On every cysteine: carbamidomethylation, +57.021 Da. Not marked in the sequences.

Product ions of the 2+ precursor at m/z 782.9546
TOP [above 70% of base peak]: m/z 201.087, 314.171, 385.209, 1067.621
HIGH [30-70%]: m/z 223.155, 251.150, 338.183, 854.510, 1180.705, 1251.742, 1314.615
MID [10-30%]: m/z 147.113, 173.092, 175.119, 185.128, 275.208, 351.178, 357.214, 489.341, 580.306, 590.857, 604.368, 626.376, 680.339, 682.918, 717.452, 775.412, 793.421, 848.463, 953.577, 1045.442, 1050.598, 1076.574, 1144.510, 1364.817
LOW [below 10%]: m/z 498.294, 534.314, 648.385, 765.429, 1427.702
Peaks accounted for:
147.113	y1 +K
275.208	y2 +K
489.341	y4 +TL
604.368	y5 +D
717.452	y6 +L
854.510	y7 +H
953.577	y8 +V
1067.621	y9 +N
534.314	y9++
1180.705	y10 +I
590.857	y10++
1251.742	y11 +A
626.376	y11++
1364.817	y12 +I
682.918	y12++
201.087	b2 +AE
314.171	b3 +I
385.209	b4 +A
498.294	b5 +I
848.463	b8 +NVH
1076.574	b10 +LD
1050.598	y9-NH3
580.306	b11-H2O++
173.092	a2
357.214	a4
185.128	int. IA
223.155	int. HL-CO
251.150	int. HL
351.178	int. NVH
Potential peptides:
- AEIAINVHLDTLKK: 99%
PTMs: none
Formula: C70H121N19O21
Monoisotopic mass: 1563.8984 Da
Precursor mass error: -2.4 ppm
Share of listed intensity explained: 82%
Cleavages seen: 11 of 13

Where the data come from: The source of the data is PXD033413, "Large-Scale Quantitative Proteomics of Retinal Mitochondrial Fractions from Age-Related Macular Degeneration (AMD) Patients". This one is from Homo sapiens. Conditions of this sample: material: retinal pigment epithelium, organelle-enriched fraction; clinical group: early AMD (Minnesota Grading System stage 2). The digesting enzyme was trypsin. Data acquired on Orbitrap Fusion Lumos.